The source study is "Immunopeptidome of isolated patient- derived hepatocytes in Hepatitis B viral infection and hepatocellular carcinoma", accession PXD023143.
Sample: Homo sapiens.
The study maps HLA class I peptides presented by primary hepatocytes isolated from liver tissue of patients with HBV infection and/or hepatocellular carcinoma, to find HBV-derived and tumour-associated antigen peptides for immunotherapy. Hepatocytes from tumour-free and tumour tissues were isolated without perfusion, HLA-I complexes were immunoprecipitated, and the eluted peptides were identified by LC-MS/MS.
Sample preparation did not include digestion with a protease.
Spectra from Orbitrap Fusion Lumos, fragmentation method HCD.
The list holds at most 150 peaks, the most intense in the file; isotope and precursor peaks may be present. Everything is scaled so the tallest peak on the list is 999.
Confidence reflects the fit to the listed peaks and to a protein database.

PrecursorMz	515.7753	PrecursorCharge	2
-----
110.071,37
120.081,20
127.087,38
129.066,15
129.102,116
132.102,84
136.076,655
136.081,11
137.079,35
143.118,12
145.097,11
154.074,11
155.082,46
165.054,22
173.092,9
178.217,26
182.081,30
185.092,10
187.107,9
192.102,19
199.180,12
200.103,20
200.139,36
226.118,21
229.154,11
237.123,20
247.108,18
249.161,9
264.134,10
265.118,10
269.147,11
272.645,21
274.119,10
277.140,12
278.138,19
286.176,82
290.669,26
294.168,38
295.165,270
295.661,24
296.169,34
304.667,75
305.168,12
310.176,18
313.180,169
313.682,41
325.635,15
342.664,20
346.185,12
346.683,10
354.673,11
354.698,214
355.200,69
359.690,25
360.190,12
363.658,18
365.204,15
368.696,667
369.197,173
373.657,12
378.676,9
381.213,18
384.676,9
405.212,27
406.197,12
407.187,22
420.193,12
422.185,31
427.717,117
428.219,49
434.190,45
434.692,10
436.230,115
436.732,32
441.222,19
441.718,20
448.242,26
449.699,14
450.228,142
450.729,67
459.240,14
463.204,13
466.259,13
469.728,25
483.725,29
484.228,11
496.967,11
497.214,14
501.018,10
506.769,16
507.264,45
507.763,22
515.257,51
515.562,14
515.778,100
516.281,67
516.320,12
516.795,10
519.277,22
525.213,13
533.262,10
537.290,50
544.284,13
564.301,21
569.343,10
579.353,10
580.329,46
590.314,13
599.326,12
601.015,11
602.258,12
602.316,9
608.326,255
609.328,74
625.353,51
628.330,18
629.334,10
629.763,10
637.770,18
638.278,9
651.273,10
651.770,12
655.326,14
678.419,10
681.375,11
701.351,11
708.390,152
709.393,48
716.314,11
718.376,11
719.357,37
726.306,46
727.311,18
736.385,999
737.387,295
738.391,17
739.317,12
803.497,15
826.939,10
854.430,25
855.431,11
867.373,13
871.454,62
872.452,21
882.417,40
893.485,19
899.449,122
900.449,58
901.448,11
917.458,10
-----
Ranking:
- HRAATAQYL (confidence 99%)
Mods: none
Theoretical neutral mass: 1029.5356 Da
Mass error: +0.5 ppm
Organism: Homo sapiens
Order taken from the database: A4-T5
Marked peaks: 132.102 [y(1)] | 295.165 [y(2)] | 893.485 [y(8)] | 294.168 [b(2)] | 365.204 [b(3)] | 537.290 [b(5)] | 269.147 [b(5)++] | 608.326 [b(6)] | 304.667 [b(6)++] | 736.385 [b(7)] | 368.696 [b(7)++] | 899.449 [b(8)] | 450.228 [b(8)++] | 405.212 [y(3)-H2O] | 406.197 [y(3)-NH3] | 277.140 [b(2)-NH3] | 519.277 [b(5)-H2O] | 590.314 [b(6)-H2O] | 295.661 [b(6)-H2O++] | 718.376 [b(7)-H2O] | 719.357 [b(7)-NH3] | 359.690 [b(7)-H2O++] | 882.417 [b(8)-NH3] | 441.222 [b(8)-H2O++] | 441.718 [b(8)-NH3++] | 580.329 [a(6)] | 708.390 [a(7)] | 871.454 [a(8)] | 506.769 [prec-H2O++] | 507.264 [prec-NH3++] | 515.778 [prec++] | 145.097 [int(AT-CO)] | 155.082 [int(AT-H2O)] | 173.092 [int(AT)] | 200.103 [int(AQ)] | 110.071 [imm H] | 136.076 [imm Y] | 137.079 [imm Y isotope] | 296.169 [y(2) isotope] | 305.168 [b(6)++ isotope] | 360.190 [b(7)-H2O++ isotope] | 369.197 [b(7)++ isotope] | 450.729 [b(8)++ isotope] | 507.763 [prec-NH3++ isotope] | 516.281 [prec++ isotope] | 609.328 [b(6) isotope] | 709.393 [a(7) isotope] | 737.387 [b(7) isotope] | 738.391 [b(7) 2nd isotope] | 872.452 [a(8) isotope] | 900.449 [b(8) isotope] | 901.448 [b(8) 2nd isotope]